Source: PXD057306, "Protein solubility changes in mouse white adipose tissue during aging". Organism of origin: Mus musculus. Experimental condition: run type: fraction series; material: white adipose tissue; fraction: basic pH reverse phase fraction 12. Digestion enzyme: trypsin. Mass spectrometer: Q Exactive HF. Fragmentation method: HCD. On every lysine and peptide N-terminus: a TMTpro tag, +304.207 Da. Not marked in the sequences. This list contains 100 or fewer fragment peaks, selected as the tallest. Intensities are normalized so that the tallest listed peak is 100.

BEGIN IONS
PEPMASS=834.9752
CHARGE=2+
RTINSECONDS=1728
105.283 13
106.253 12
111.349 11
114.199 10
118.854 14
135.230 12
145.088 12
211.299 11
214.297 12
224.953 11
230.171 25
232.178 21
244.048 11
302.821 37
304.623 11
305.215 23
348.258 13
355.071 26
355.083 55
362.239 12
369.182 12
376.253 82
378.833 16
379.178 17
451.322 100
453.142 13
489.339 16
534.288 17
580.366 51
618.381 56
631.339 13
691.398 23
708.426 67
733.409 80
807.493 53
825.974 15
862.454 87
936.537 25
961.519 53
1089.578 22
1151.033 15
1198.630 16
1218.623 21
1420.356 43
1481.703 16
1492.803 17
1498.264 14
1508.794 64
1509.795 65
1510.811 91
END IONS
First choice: ALEDEVQEK
Confidence: 0.99
Mods: only the fixed ones
Molecular formula: C60[13C]14H123N13[15N]4O25
Monoisotopic mass: 1667.9227 Da
Intensity explained: 51%
Backbone bonds with an ion: 8 of 8
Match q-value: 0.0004
Protein: Ciliary rootlet coiled-coil protein 2 (Crocc2, F6XLV1)
Observed mass: 1667.936 Da
Residues the ladder does not order: none
What each peak is: 451.322 y1, 580.366 y2, 708.426 y3, 807.493 y4, 936.537 y5, 376.253 b1, 489.339 b2, 618.381 b3, 733.409 b4, 862.454 b5, 961.519 b6, 1089.578 b7, 1218.623 b8, 691.398 y3-NH3, 348.258 a1, 825.974 prec-H2O++, 305.215 tag ion